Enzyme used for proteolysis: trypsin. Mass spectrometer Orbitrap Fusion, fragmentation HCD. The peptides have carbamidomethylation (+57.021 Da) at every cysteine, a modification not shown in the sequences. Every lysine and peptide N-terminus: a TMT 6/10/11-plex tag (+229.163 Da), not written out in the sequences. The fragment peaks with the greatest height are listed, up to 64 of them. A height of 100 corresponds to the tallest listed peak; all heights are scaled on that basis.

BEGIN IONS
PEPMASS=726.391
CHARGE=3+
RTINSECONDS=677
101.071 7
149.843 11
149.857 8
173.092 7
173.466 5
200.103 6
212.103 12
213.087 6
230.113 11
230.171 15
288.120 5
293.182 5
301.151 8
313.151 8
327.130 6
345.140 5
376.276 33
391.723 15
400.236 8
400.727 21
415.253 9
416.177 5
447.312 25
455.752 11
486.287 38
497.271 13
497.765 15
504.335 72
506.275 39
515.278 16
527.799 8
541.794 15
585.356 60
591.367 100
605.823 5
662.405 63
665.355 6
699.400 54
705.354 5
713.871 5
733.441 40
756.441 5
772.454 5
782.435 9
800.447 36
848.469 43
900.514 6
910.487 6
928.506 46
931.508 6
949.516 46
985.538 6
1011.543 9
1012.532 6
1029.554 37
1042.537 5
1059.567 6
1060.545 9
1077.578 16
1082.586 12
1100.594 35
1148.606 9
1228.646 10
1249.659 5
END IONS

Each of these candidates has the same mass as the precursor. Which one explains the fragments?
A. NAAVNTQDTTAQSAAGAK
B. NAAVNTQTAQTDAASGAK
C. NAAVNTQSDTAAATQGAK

B; NAAVNTQTAQTDAASGAK. Count the b and y ions that match: 11 for A, 20 for B and 11 for C.

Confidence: 0.99
Ion assignments:
* 591.367 = y4
* 504.335 = y3
* 662.405 = y5
* 585.356 = b4
* 699.400 = b5
* 928.506 = b7
* 949.516 = y8
* 848.469 = y7
* 733.441 = y6
* 486.287 = b3
* 1029.554 = b8
* 800.447 = b6
* 1100.594 = b9
* 376.276 = y1
* 447.312 = y2
* 1077.578 = y9
* 230.171 = cleaved tag
* 1082.586 = b9-H2O
* 212.103 = internal TQ-H2O
* 230.113 = internal TQ
* 1228.646 = b10
* 415.253 = b2
* 1060.545 = y9-NH3
* 1148.606 = y10
* 1011.543 = b8-H2O
* 782.435 = b6-H2O
* 301.151 = internal QTA
* 101.071 = Q immonium
* 173.092 = internal TA
* 1012.532 = b8-NH3
* 327.130 = internal QTD-H2O
* 1059.567 = y9-H2O
* 900.514 = a7
* 200.103 = internal AQ
* 931.508 = y8-H2O
* 910.487 = b7-H2O
* 1249.659 = y11
* 772.454 = a6
* 345.140 = internal QTD
* 288.120 = internal TDA
* 416.177 = internal AQTD